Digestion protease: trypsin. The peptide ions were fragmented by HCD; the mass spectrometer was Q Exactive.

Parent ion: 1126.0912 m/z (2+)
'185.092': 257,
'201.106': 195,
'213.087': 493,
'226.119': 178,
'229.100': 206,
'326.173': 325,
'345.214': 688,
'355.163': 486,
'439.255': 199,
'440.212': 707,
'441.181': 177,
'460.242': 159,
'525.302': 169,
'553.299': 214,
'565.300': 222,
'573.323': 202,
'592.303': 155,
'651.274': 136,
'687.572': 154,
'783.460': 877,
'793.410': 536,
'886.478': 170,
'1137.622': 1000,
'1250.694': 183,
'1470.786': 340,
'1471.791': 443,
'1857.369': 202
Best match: PMPDLNIGYLPQEPILDPTK
Confidence in the match: strong, 90%
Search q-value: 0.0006
Order taken from the database: P1-M2, P3-D4, L5-I7, G8-Y9, P11-E13, P14-I15, P18-K20
Peak assignments:
m/z 345.21: y3 +PTK
m/z 460.24: y4 +D
m/z 573.32: y5 +L
m/z 783.46: y7 +PI
m/z 1137.62: y10 +PQE
m/z 1250.69: y11 +L
m/z 1470.79: y13 +GY
m/z 229.10: b2 +PM
m/z 441.18: b4 +PD
m/z 651.27: b6-NH3
m/z 201.11: a2
m/z 185.09: int(PD-CO)
m/z 213.09: int(PD)
m/z 226.12: int(PQ)
m/z 326.17: int(PDL)
m/z 355.16: int(PQE)
m/z 439.26: int(PILD)
m/z 440.21: int(PDLN)
m/z 553.30: int(PDLNI)
m/z 565.30: int(PQEPI)
m/z 1471.79: y13 M+1